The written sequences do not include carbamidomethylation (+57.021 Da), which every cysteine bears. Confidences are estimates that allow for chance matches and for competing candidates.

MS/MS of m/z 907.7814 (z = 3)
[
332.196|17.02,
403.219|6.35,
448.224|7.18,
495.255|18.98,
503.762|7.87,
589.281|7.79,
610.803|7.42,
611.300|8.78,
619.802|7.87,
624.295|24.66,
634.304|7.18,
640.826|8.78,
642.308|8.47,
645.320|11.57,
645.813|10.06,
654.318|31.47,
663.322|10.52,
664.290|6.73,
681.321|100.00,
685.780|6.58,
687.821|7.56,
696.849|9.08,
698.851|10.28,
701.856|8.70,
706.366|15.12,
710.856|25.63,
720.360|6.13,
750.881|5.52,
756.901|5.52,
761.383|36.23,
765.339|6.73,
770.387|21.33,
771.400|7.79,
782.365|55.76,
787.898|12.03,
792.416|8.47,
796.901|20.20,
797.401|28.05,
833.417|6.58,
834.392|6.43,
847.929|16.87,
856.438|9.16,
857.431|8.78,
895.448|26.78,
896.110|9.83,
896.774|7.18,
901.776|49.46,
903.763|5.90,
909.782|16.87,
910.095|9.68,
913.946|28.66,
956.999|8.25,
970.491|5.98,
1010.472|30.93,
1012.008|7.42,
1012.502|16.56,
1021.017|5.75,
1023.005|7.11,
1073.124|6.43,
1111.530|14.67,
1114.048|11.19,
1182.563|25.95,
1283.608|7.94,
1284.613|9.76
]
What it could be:
- KLTGGSFTVDMTSLTATDLTGEYQGK (confidence 99%)
Modified residues: none
Chemical formula: C117H189N29O43S
Backbone bonds with an ion: 14 of 25
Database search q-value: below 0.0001
Stretches of unproven order: K1-T8, V9-D10, M11-T12, Q24-K26
Annotated peaks: [(681.321, "y6"), (782.365, "y7"), (901.776, "parent-H2O^3"), (761.383, "b15-H2O^2"), (654.318, "b13-H2O^2"), (1010.472, "y9"), (913.946, "b18^2"), (797.401, "b16-NH3^2"), (895.448, "y8"), (1182.563, "y11"), (710.856, "b14-H2O^2"), (624.295, "y5"), (770.387, "b15^2"), (796.901, "b16-H2O^2"), (495.255, "y4"), (332.196, "y3"), (847.929, "b17-NH3^2"), (1012.502, "b20-NH3^2"), (1111.530, "y10"), (1114.048, "b22^2"), (663.322, "b13^2"), (698.851, "y13^2"), (1284.613, "y12 13C"), (856.438, "b17^2"), (611.300, "b12-NH3^2"), (642.308, "y12^2"), (792.416, "b8"), (1283.608, "y12"), (503.762, "b10^2"), (619.802, "b12^2"), (610.803, "b12-H2O^2"), (1012.008, "b20-H2O^2"), (448.224, "y8^2"), (664.290, "y6-NH3"), (765.339, "y7-NH3"), (403.219, "internal-TSLT"), (970.491, "b19^2"), (1021.017, "b20^2")]

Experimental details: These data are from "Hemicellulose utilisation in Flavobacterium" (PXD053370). Sample species: Flavobacterium sp. F52. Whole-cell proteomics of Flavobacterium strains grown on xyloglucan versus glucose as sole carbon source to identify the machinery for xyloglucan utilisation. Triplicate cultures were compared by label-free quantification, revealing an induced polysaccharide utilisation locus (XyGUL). The sample: material: whole cells; medium: minimal A medium with glucose. Enzyme used for proteolysis: trypsin. The peptides were measured on Orbitrap Fusion.